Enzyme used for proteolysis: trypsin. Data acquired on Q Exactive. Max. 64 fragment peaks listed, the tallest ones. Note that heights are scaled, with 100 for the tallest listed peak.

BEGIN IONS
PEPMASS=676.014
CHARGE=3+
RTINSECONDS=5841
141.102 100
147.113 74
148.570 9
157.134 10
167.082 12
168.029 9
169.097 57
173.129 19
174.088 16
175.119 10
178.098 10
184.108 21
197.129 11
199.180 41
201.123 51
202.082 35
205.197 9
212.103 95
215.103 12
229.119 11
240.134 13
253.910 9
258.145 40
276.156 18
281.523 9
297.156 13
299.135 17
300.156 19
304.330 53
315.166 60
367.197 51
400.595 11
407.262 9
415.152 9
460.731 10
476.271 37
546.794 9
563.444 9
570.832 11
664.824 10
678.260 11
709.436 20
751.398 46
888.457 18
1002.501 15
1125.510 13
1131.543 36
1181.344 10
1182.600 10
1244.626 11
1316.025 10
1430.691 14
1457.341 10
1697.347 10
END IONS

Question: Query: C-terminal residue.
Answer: The residue is lysine (K).

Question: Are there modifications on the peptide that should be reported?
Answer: None to report.

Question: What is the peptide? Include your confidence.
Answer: APNSLLDALENHFQSLEK
Match confidence: 0.99

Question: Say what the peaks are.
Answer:
ion	m/z
a2	141.102
y1	147.113
b2	169.097
SL-28 internal	173.129
NS-28 internal	174.088
PN-28 internal	184.108
SL internal	201.123
NS internal	202.082
PN internal	212.103
LD internal	229.119
y2-18	258.145
y2	276.156
NSL-18 internal	297.156
PNS internal	299.135
LDA internal	300.156
NSL internal	315.166
y6-18^2	367.197
y4	476.271
y6	751.398
y7	888.457
y8	1002.501
y9	1131.543
y10	1244.626
y12	1430.691

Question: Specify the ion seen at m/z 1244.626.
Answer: Peak at m/z 1244.626, assigned y10: the last 10 residues (LENHFQSLEK), charge 1+.

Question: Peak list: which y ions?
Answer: y1, y2, y4, y6, y7, y8, y9, y10 and y12.

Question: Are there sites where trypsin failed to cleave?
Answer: Zero.

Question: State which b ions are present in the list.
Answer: b2.